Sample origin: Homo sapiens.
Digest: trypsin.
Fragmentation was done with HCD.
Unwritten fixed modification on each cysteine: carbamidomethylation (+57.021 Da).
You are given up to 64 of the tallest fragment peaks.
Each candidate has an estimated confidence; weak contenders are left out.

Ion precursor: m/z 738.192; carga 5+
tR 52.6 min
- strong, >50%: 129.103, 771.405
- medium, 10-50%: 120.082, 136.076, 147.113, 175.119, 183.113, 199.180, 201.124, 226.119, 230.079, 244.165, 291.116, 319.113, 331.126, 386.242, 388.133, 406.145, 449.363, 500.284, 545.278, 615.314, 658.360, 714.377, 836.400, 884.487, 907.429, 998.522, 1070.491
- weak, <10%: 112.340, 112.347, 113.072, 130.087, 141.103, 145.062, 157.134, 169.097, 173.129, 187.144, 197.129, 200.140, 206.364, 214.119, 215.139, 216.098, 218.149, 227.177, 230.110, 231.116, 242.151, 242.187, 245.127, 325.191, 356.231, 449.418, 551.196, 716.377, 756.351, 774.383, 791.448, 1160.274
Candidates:
1. GMDKILLSSGRDASLMVTNDGATILKNIGVDNPAAK selected as M+1, probability 90%
Modifications: none
Molecular formula: C156H269N45O53S2
Theoretical neutral mass: 3684.9179 Da
Protein's organism: Homo sapiens
Neutral mass: 3685.924 Da (M+1 peak)
Residues whose order the peaks leave open: G1-I5, L7-S14, L15-D20, G21-K26, P33-A34
Assignments: 147.113 -> y1, 218.149 -> y2, 386.242 -> y4, 500.284 -> y5, 615.314 -> y6, 714.377 -> y7, 771.405 -> y8, 884.487 -> y9, 998.522 -> y10, 791.448 -> y16^2, 545.278 -> b5, 658.360 -> b6, 716.377 -> b14^2, 129.103 -> y1-H2O, 130.087 -> y1-NH3, 200.140 -> y2-H2O, 201.124 -> y2-NH3, 331.126 -> TND internal, 356.231 -> LKN internal